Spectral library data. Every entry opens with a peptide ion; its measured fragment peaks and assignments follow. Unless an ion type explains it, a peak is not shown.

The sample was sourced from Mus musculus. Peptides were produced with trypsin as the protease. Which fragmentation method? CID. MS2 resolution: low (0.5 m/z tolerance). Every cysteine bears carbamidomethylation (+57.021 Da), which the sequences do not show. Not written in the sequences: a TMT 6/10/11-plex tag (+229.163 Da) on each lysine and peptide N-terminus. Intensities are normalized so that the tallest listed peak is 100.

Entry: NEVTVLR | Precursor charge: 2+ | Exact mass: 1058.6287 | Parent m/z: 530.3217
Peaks
175.07,27 = y1
271.10,13 = y2-NH3
344.09,7 = b1
445.06,7 = a2
471.21,14 = y4-NH3
473.15,52 = b2
521.43,100 = precursor-H2O++
587.17,51 = y5
716.49,54 = y6
717.59,18 = y6 13C
772.34,73 = b5
885.46,94 = b6
Match confidence: firm, 98%

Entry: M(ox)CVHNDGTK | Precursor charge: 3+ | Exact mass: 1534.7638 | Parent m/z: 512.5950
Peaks
376.23,3 = y1
444.25,7 = b5++
477.40,11 = y2
491.32,100 = y7-H2O++
501.43,20 = b6++
506.79,41 = precursor-H2O+++
530.17,4 = b7++
534.32,8 = y3
636.12,3 = b3
649.25,5 = y4
763.24,5 = y5
764.26,1 = y5 13C
Match confidence: firm, 99%

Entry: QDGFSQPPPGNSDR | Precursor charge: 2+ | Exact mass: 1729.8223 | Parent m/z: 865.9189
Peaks
330.25,3 = a1
358.33,8 = b1
473.27,64 = b2
548.22,2 = y5
645.24,6 = y6
649.34,6 = a4
677.37,13 = b4
725.23,3 = y7-NH3
742.23,14 = y7
743.15,2 = y7 13C
746.23,2 = b5-H2O
764.25,17 = b5
765.23,3 = b5 13C
821.30,3 = y8-H2O
822.22,10 = y8-NH3
839.32,100 = y8
840.37,8 = y8 13C
857.21,64 = precursor-H2O++
874.35,22 = b6-H2O
892.43,92 = b6
950.35,3 = y9-NH3
967.40,4 = y9
989.52,12 = b7
1054.46,11 = y10
1055.32,2 = y10 13C
1086.50,2 = b8
1201.51,3 = y11
1258.73,77 = y12
1355.43,2 = y13-H2O
1373.48,10 = y13
1374.36,4 = y13 13C
1556.59,24 = b13
1557.49,5 = b13 13C
Match confidence: firm, 99%

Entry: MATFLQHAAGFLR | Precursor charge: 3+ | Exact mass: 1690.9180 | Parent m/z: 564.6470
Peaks
386.25,40 = y7++
492.28,23 = y4
506.83,11 = y9++
520.83,11 = b7-H2O++
529.58,100 = b7++
533.09,7 = b3
546.14,15 = y5-NH3
558.59,63 = precursor-H2O+++
600.84,23 = b9++
634.25,50 = y6
635.23,8 = y6 13C
680.42,41 = b4
759.34,6 = b12++
771.24,36 = y7
772.12,6 = y7 13C
793.21,24 = b5
899.36,7 = y8
921.33,48 = b6
922.51,6 = b6 13C
Match confidence: firm, 99%

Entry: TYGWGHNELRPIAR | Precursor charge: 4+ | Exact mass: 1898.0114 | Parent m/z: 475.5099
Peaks
159.04,5 = imm(W)
175.00,2 = y1
363.30,100 = y6++ or y9-H2O+++
369.27,29 = y9+++ or b4++
388.27,23 = y10+++
450.24,12 = y11+++
456.14,13 = y4
469.25,9 = y12+++
471.06,15 = precursor-H2O++++
481.94,9 = b10+++
484.80,37 = y8++
494.09,4 = b2
523.28,10 = b7++ or a3
551.08,19 = b3
552.03,8 = b3 13C
553.07,20 = y9++
581.84,60 = y10++
587.71,77 = b8++
674.78,6 = y11++
771.08,26 = b11++
794.13,14 = b5
795.07,3 = b5 13C
Match confidence: firm, 99%